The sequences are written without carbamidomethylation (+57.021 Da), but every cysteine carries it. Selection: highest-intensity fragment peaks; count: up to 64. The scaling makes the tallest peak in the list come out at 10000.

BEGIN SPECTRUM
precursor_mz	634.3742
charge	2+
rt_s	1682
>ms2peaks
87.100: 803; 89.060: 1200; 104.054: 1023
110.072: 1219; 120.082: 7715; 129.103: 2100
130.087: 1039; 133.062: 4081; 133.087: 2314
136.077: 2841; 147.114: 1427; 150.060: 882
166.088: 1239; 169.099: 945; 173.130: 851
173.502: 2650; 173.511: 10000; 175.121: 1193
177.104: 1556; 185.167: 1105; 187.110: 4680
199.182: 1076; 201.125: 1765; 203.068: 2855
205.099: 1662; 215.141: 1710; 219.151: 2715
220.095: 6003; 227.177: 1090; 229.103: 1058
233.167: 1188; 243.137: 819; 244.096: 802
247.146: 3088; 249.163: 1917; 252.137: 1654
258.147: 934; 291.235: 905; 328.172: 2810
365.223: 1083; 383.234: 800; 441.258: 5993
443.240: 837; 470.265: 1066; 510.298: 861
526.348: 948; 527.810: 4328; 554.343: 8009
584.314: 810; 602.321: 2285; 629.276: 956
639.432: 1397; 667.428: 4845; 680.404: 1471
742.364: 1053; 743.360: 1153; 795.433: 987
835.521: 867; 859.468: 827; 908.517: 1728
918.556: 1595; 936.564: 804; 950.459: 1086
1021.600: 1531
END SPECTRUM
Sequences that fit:
- VFLLDGIYSLK, 0.99
Modified residues: none; Elemental formula: C62H98N12O16; Theoretical neutral mass: 1266.7224 Da; Mass error: +9.0 ppm; Intensity explained: 21%; Backbone bonds with an ion: 6 of 10; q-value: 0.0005; Protein match: Kynurenine formamidase (BNA7, Q04066); Location: 147-157; Organism: Saccharomyces cerevisiae
Peak identities:
mz,ion
147.114,y1
510.298,y4
680.404,y6
795.433,y7
908.517,y8
1021.600,y9
247.146,b2
129.103,y1-H2O
130.087,y1-NH3
219.151,a2
120.082,immonium F
136.077,immonium Y

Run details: This sample is of Saccharomyces cerevisiae origin. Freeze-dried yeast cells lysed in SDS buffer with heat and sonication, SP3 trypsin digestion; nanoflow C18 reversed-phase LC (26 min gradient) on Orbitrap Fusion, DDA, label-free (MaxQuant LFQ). Sample details: method: nano C18 LC, Orbitrap Fusion DDA, label-free. Enzyme used for proteolysis: trypsin. Dissociation method: HCD.